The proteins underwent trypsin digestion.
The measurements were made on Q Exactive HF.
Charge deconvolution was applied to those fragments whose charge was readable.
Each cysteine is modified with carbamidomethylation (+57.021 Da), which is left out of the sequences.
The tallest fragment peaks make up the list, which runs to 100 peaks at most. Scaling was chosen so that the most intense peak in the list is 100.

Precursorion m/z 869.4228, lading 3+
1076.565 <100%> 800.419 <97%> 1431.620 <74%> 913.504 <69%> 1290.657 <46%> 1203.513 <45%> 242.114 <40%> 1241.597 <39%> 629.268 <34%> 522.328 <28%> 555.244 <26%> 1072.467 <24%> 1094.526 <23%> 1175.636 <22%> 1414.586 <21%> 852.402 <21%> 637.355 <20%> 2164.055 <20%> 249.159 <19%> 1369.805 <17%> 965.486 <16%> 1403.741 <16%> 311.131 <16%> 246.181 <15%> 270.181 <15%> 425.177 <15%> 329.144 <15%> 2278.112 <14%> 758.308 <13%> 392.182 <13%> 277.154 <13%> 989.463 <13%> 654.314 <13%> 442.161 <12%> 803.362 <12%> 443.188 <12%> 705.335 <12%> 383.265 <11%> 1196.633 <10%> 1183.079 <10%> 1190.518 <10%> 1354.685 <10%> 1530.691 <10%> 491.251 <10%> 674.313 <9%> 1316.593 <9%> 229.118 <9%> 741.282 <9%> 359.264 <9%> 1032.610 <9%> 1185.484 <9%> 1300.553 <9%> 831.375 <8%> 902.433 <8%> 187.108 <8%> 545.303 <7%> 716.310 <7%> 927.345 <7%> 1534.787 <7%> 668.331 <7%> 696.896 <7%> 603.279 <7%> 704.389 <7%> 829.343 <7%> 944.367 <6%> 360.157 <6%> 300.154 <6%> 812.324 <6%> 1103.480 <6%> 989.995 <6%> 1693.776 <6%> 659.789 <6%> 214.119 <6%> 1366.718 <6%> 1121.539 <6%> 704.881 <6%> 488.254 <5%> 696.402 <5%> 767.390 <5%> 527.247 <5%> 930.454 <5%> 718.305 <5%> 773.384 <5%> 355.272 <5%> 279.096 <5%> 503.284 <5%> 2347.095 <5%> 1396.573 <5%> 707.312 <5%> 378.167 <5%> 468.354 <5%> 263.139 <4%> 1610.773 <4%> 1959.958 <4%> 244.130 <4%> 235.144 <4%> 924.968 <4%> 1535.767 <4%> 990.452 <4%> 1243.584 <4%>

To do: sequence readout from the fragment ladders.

The precursor sits at m/z 869.4228 with charge 3+, so the neutral mass is 2605.247 Da.

y series (read from the C-terminus; start 19.018, water plus a proton):
y2 246.181: +227.163 = maybe K + V; order not shown
y3 359.264: +113.083 = L/I
y4 522.328: +163.064 = Y
y5 637.355: +115.027 = D
y6 800.419: +163.064 = Y
y7 913.504: +113.085 = L/I
y8 1076.565: +163.061 = Y
y9 1175.636: +99.071 = V
y10 1290.657: +115.021 = D
y11 1403.741: +113.084 = L/I
y12 1534.787: +131.046 = M
y ion 2164.055: +629.268 = a gap, not read here
y ion 2278.112: +114.057 = N
From the last y ion to the intact peptide (MH+): 328.14 = a gap, not read here

b series read N-terminus first; origin at a proton (1.007):
b ion 242.114: +241.107 = a gap, not read here
b ion 329.144: +87.030 = S
b ion 443.188: +114.044 = N
b ion 629.268: +186.080 = W
b ion 758.308: +129.040 = E
b ion 829.343: +71.035 = A
b ion 944.367: +115.024 = D
b ion 1072.467: +128.100 = K
b ion 1203.513: +131.046 = M
b ion 1316.593: +113.080 = L/I
b ion 1431.620: +115.027 = D
b ion 1530.691: +99.071 = V

Partial sequence: <gap 241.107>SNWEADKMLDVYLYDYL<gap 227.163>. Read L as L or I.

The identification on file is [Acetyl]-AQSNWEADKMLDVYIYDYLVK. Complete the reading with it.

241.107: [Acetyl]-AQ, 241.106 by calculation
227.163: VK, 227.163 by calculation
The whole peptide comes to 2605.241 Da, against 2605.247 measured.

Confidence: almost certain, 99%
Explained peaks: 246.181 (y2); 359.264 (y3); 522.328 (y4); 637.355 (y5); 800.419 (y6); 913.504 (y7); 1076.565 (y8); 1175.636 (y9); 1290.657 (y10); 1403.741 (y11); 1534.787 (y12); 924.968 (y15++); 2164.055 (y17); 2278.112 (y18); 1183.079 (y19++); 242.114 (b2); 329.144 (b3); 443.188 (b4); 629.268 (b5); 758.308 (b6); 829.343 (b7); 944.367 (b8); 1072.467 (b9); 1203.513 (b10); 1316.593 (b11); 1431.620 (b12); 716.310 (b12++); 1530.691 (b13); 1959.958 (y16-H2O); 311.131 (b3-H2O); 425.177 (b4-H2O); 741.282 (b6-NH3); 812.324 (b7-NH3); 927.345 (b8-NH3); 1414.586 (b12-NH3); 707.312 (b12-H2O++); 214.119 (a2); 229.118 (internal LD); 235.144 (internal VY-CO); 244.130 (internal DK); 249.159 (internal YI-CO); 263.139 (internal VY); 277.154 (internal YI); 279.096 (internal YD); 360.157 (internal MLD); 378.167 (internal DVY); 392.182 (internal IYD); 442.161 (internal YDY); 488.254 (internal DKML); 491.251 (internal LDVY); 555.244 (internal YIYD)